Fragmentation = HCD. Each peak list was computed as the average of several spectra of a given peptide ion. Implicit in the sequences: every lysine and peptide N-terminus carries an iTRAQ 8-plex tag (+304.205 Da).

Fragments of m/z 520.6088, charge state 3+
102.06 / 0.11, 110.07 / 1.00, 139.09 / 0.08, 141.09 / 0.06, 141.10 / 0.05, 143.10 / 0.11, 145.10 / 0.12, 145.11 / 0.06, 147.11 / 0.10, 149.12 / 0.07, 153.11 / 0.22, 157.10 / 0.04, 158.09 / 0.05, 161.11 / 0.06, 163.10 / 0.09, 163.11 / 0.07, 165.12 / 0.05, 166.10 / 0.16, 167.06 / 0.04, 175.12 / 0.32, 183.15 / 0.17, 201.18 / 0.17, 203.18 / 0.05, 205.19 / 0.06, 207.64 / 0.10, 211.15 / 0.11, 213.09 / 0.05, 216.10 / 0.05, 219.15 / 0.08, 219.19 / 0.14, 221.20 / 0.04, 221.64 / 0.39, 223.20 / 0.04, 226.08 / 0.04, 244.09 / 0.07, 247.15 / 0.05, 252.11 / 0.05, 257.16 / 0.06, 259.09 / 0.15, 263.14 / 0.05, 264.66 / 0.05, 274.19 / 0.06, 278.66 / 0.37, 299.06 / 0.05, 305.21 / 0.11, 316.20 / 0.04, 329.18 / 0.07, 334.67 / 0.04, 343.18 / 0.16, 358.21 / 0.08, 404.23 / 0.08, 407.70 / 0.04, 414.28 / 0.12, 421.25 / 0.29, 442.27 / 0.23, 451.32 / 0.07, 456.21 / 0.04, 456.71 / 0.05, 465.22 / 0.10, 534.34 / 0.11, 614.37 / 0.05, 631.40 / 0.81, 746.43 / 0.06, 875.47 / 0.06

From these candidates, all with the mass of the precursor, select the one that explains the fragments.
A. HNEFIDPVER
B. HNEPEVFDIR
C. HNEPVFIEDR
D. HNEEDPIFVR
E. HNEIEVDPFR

(D)

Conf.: 99%
Identified fragments:
* 110.07 = immonium H
* 631.40 = y(5)
* 221.64 = b(1)^2+
* 278.66 = b(2)^2+
* 175.12 = y(1)
* 421.25 = y(3)
* 442.27 = b(1)
* 183.15 = internal PI-CO
* 343.18 = b(3)^2+
* 259.09 = internal EE
* 414.28 = a(1)
* 211.15 = internal PI
* 534.34 = y(4)
* 305.21 = intact tag
* 102.06 = immonium E
* 465.22 = b(5)^2+
* 358.21 = internal PIF
* 404.23 = y(3)-NH3
* 219.15 = internal FV-CO
* 244.09 = internal NE
* 746.43 = y(6)
* 875.47 = y(7)
* 274.19 = y(2)
* 257.16 = y(2)-NH3
* 158.09 = y(1)-NH3
* 456.71 = b(5)-NH3^2+
* 216.10 = internal NE-CO
* 247.15 = internal FV
* 614.37 = y(5)-NH3
* 213.09 = internal DP
* 226.08 = internal NE-H2O
* 407.70 = b(4)^2+
* 456.21 = b(5)-H2O^2+
* 316.20 = y(5)^2+
* 334.67 = b(3)-NH3^2+